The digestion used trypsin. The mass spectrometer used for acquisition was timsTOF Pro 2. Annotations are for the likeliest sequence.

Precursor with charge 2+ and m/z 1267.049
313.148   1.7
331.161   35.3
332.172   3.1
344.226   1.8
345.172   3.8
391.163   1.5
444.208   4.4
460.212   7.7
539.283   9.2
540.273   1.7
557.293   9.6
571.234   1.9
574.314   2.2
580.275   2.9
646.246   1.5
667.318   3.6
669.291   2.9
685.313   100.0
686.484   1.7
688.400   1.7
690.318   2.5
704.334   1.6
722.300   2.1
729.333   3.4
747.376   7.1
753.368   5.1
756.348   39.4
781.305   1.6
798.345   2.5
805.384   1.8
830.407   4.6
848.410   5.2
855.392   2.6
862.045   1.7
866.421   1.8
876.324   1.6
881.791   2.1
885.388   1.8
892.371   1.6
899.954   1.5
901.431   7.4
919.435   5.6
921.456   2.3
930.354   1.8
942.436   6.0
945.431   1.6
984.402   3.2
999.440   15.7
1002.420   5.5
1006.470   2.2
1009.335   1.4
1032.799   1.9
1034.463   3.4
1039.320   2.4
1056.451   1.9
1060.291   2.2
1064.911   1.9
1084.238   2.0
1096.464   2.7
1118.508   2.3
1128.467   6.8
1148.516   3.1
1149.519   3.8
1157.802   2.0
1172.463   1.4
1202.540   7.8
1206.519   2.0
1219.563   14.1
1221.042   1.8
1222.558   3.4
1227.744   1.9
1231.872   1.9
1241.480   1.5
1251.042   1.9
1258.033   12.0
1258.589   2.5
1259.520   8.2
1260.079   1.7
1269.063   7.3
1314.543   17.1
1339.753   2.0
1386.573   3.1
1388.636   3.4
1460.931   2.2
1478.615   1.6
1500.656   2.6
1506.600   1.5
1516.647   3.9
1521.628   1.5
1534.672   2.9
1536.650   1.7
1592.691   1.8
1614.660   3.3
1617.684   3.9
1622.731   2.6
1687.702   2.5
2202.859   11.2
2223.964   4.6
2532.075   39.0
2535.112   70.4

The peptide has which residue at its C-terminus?
Serine, S.

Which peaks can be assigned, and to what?
331.161 y_3 +PQS; 460.212 y_4 +E; 685.313 y_6 +PQ; 756.348 y_7 +A; 885.388 y_8 +E; 999.440 y_10 +GG; 1128.467 y_11 +E; 1314.543 y_13 +GE; 1614.660 y_16 +DNA; 444.208 b_4; 557.293 b_5 +L; 747.376 b_6 +W[Trp->Kynurenin]; 848.410 b_7 +T; 919.435 b_8 +A; 1034.463 b_9 +D; 1148.516 b_10 +N; 1219.563 b_11 +A; 1534.672 b_14 +GEE; 313.148 y_3-H2O; 571.234 y_5-NH3; 539.283 b_5-H2O; 540.273 b_5-NH3; 830.407 b_7-H2O; 901.431 b_8-H2O; 1202.540 b_11-NH3; 1258.589 b_12-H2O; 1516.647 b_14-H2O; 1258.033 parent-H2O++; 580.275 PQEPQ internal; 1149.519 b_10 13C

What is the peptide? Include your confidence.
1) DNLTLW[Trp->Kynurenin]TADNAGEEGGEAPQEPQS | very likely